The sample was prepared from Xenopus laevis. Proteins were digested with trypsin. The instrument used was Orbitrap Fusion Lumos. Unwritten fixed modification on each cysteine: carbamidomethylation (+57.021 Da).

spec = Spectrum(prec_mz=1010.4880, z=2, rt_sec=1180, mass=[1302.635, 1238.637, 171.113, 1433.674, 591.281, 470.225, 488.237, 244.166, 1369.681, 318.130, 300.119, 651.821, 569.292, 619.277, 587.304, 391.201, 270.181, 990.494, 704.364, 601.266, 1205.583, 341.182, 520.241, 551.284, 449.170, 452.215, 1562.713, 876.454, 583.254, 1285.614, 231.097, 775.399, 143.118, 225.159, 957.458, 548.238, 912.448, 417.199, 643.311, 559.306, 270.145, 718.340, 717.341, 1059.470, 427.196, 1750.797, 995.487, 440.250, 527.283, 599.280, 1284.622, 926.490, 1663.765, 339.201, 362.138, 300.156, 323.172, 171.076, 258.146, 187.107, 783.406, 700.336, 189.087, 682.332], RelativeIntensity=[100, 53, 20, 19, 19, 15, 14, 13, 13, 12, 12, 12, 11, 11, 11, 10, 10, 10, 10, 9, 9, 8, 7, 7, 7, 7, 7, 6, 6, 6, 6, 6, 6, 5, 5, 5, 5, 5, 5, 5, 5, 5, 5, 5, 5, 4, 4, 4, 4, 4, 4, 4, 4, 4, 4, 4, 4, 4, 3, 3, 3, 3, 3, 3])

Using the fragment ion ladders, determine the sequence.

The uncharged mass of the precursor at m/z 1010.4880 (2+) is 2018.961 Da.

From the C-terminus, the y series, with water plus one proton (19.018) as its origin:
y2 244.166: +225.148 = a gap, perhaps K + P
y3 391.201: +147.035 = M(+15.99)
y4 520.241: +129.040 = E
y5 591.281: +71.040 = A
y6 704.364: +113.083 = L/I
y7 775.399: +71.035 = A
y8 876.454: +101.055 = T
y9 990.494: +114.040 = N
y11 1205.583: +215.089 = a gap, perhaps N + T, or Q + S
y12 1302.635: +97.052 = P
y13 1433.674: +131.039 = M
y14 1562.713: +129.039 = E
y15 1663.765: +101.052 = T
y16 1750.797: +87.032 = S
What is left from the last y ion to MH+: 269.17 = a gap, perhaps L/I + R

The b series goes from the N-terminus, and its starting value is a proton (1.007):
b2 171.113: +170.106 = a gap, perhaps A + V, or G + L/I
b3 270.181: +99.068 = V
b ion 587.304: +317.123 = a gap, perhaps M + W
b ion 718.340: +131.036 = M

Result: {170.106}VSTEMP{215.089}NTALAEM(ox){225.148}, incomplete where a mass is shown. Leu and Ile weigh the same, so both are written L.

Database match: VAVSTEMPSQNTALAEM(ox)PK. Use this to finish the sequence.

- VA: calculated 170.106, observed 170.106
- SQ: calculated 215.091, observed 215.089
- PK: calculated 225.148, observed 225.148
Whole peptide: calculated 2018.965 Da, measured 2018.961.

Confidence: very high, 99%
Labelled peaks: 143.118 a2, 171.076 internal ST-H2O, 171.113 b2, 187.107 internal VS, 189.087 internal ST, 231.097 internal TE, 244.166 y2, 258.146 internal AVS, 270.181 b3, 300.119 internal STE-H2O, 318.130 internal STE, 339.201 b4-H2O, 362.138 internal TEM, 391.201 y3, 417.199 internal VSTE, 427.196 internal PSQN, 440.250 b5-H2O, 449.170 internal STEM, 520.241 y4, 527.283 y5-CH4SO, 559.306 a6, 569.292 b6-H2O, 587.304 b6, 591.281 y5, 599.280 internal PSQNTA, 643.311 y12-NH3²⁺, 651.821 y12²⁺, 700.336 b7-H2O, 704.364 y6, 717.341 y13²⁺, 718.340 b7, 775.399 y7, 876.454 y8, 926.490 y9-CH4SO, 990.494 y9, 1205.583 y11, 1238.637 y12-CH4SO, 1284.622 y12-H2O, 1285.614 y12-NH3, 1302.635 y12, 1369.681 y13-CH4SO, 1433.674 y13, 1562.713 y14, 1663.765 y15, 1750.797 y16